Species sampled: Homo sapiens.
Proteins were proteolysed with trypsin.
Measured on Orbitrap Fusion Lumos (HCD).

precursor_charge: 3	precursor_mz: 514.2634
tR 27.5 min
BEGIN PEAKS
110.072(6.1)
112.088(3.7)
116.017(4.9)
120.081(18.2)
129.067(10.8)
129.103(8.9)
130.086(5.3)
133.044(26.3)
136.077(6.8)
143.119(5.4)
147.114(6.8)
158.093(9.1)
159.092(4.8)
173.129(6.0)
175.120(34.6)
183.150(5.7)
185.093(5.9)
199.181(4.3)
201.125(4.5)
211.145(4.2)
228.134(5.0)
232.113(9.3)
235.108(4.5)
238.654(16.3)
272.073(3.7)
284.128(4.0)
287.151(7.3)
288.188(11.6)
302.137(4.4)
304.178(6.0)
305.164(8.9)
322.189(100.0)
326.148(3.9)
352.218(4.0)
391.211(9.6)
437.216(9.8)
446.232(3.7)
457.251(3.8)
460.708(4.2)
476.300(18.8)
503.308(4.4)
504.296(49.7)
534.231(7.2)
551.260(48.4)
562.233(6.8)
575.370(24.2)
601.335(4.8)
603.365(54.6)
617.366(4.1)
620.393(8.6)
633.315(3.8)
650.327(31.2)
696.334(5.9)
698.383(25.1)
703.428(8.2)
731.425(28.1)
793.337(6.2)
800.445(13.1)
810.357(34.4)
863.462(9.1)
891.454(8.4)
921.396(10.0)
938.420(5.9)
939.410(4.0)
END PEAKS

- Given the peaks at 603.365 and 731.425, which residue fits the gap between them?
  The observed gap, 128.060, agrees with the residue mass of glutamine (Q), 128.059.

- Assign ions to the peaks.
  y2 at 322.189 | b5 at 603.365 | b4 at 504.296 | y4 at 551.260 | y1 at 175.120 | y6 at 810.357 | y5 at 650.327 | b6 at 731.425 | C(cam) immonium at 133.044 | a5 at 575.370 | a4 at 476.300 | F immonium at 120.081 | y7-NH3 at 921.396 | y3 at 437.216 | b3 at 391.211 | a7 at 863.462 | y1-NH3 at 158.093 | y2-NH3 at 305.164 | b7 at 891.454 | a6 at 703.428 | b2-NH3 at 287.151 | y4-NH3 at 534.231 | y6-NH3 at 793.337 | b2 at 304.178 | int(SI-CO) at 173.129 | y7 at 938.420 | int(VQ) at 228.134 | int(SI) at 201.125 | y7-H2O++ at 460.708 | b7++ at 446.232 | R-NH3 immonium at 112.088

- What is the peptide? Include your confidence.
  FRSIVQC[+57.0215]VNDFR (confident)

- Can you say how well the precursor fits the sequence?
  From the calculated m/z, 514.2612, an error of +4.4 ppm follows.

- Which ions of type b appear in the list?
  b2, b3, b4, b5, b6 and b7.